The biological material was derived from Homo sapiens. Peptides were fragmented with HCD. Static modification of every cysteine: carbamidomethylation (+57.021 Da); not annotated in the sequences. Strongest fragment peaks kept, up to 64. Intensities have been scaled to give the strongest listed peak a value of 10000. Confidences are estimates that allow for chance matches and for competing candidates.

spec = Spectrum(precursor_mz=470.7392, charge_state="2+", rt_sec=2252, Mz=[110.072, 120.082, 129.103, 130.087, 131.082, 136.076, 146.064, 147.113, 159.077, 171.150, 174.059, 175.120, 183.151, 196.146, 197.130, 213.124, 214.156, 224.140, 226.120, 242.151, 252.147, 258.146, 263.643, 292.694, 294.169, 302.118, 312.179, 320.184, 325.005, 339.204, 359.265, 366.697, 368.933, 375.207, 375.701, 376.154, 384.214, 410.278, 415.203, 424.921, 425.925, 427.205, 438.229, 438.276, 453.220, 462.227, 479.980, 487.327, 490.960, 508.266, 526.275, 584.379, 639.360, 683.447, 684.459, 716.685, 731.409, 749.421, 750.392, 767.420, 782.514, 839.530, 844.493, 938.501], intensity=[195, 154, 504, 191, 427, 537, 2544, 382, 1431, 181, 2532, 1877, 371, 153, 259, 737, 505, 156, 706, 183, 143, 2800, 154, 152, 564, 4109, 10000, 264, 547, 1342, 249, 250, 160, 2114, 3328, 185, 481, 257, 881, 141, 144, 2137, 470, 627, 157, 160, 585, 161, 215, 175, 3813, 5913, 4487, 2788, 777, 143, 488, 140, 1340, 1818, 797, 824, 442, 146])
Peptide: [Acetyl]-MQLVDHR
Match confidence: 99%
Chemical formula: C39H65N13O12S | Error: +4.5 ppm | Protein's organism: Homo sapiens | Neutral mass: 939.464 Da | Order not fixed by the main ion series: none
Fragment ions:
mz,ion
175.120,y1
312.179,y2
427.205,y3
526.275,y4
263.643,y4++
639.360,y5
320.184,y5++
767.420,y6
384.214,y6++
174.059,b1
302.118,b2
415.203,b3
294.169,y2-H2O
508.266,y4-H2O
750.392,y6-NH3
375.207,y6-H2O++
375.701,y6-NH3++
146.064,a1
462.227,precursor-NH3++
214.156,internal QL-CO
242.151,internal QL
110.072,H immonium